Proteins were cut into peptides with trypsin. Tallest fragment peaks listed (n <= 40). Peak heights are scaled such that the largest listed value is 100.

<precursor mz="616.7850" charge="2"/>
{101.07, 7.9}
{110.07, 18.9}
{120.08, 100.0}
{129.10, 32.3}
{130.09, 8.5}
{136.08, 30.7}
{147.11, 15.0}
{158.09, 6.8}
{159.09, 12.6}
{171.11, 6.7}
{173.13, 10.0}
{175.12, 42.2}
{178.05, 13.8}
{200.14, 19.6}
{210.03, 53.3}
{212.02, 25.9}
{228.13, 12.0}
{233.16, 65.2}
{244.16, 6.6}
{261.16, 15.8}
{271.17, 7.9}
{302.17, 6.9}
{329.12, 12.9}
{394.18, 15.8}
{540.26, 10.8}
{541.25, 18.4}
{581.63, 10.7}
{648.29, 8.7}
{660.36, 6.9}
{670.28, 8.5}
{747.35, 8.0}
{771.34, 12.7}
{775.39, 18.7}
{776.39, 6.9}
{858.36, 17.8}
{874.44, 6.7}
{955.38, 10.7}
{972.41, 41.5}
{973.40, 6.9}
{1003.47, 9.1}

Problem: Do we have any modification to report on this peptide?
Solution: Yes: carbamidomethylation on C8.

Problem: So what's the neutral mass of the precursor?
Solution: The calculation (m/z − 1.00728) × 2 returns 1231.555 Da.

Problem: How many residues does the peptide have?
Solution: Number of residues: 10.

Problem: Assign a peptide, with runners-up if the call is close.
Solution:
1. FLNSTEFC(+57.02)SK (confidence 99%)

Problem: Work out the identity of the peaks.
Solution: imm. F = 120.08, y1-H2O = 129.10, y1-NH3 = 130.09, y1 = 147.11, LN-CO internal = 200.14, LN internal = 228.13, a2 = 233.16, b2 = 261.16, y3 = 394.18, y4 = 541.25, y5 = 670.28, y6 = 771.34, y7 = 858.36, y8-NH3 = 955.38, y8 = 972.41